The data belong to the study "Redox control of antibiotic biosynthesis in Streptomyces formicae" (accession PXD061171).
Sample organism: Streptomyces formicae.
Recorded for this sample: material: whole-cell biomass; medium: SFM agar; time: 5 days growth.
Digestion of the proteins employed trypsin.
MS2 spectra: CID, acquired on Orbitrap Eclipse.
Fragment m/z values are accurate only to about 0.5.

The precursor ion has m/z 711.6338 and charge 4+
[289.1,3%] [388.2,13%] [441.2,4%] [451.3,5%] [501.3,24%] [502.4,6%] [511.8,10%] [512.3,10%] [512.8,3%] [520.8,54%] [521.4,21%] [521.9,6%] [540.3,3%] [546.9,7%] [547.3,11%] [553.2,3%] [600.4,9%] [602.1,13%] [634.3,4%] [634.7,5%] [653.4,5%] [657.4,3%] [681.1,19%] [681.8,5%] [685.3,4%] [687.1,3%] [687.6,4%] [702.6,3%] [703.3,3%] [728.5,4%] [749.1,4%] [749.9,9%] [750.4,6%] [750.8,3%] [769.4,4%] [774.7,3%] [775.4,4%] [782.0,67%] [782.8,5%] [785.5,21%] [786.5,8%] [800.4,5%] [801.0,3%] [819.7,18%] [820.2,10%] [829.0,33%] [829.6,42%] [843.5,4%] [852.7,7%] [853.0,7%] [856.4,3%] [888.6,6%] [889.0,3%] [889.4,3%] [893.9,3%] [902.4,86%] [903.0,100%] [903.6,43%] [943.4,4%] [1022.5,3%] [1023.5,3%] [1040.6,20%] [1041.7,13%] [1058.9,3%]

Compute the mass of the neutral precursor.
Taking the proton mass 1.00728 off the m/z and then multiplying by 4 gives 2842.506 Da.

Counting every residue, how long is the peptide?
24 residues in total.

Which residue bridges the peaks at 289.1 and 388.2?
Gap of 99.1 observed, consistent with residue mass 99.1 for valine (V).

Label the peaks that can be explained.
289.1 → y2
388.2 → y3
501.3 → y4
502.4 → y4 13C
520.8 → y10^2
600.4 → y5
728.5 → y6
749.9 → b11^2
785.5 → y7
786.5 → y7 13C
800.4 → b12^2
820.2 → b13-H2O^2
829.0 → b13^2
856.4 → y8
903.0 → b14^2
1040.6 → y10
1041.7 → y10 13C

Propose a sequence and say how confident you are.
(tmtpro)-ALVLSNGHC(cam)LETGFPSAGQVIVNR
Confidence: 98%
Next best: n/a

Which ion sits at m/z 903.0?
The peak at m/z 903.0 belongs to b14^2, i.e. the first 14 residues (ALVLSNGHCLETGF), charge 2+.

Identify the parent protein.
Serine protease (KY5_7358c, A0A291QLI5), residues 81 to 104.

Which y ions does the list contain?
y2, y3, y4, y5, y6, y7, y8 and y10.